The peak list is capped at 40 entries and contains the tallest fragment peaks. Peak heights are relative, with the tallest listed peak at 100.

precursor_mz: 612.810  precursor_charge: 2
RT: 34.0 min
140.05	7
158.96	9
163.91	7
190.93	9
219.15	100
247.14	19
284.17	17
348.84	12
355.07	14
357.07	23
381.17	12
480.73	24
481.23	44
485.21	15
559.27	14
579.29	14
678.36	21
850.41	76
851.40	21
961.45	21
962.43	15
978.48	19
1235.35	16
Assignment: FVQGDVASHHK, secure, 99%
Formula: C54H81N17O16; Intensity explained: 67%; Cleavages seen: 5 of 10; From protein: Deaminase (B9G79_12000, A0A1Z3N9T4); Precursor neutral mass: 1223.605 Da; Order not shown by the fragments: F1-V2, G4-D5, A7-H9, H10-K11
Fragment annotation:
mz,ion
219.15,a2
247.14,b2
284.17,y2
480.73,y9-H2O^2+
481.23,y9-NH3^2+
579.29,y5
678.36,y6
850.41,y8
961.45,y9-NH3
978.48,y9

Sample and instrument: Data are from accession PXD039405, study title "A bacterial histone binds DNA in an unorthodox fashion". Sample details: organism: Bdellovibrio bacteriovorus; material: cells; extract: whole cell extract; method: Q Exactive, HCD, 120 min gradient. Enzymatic digestion was performed using trypsin. The experiment used HCD for fragmentation.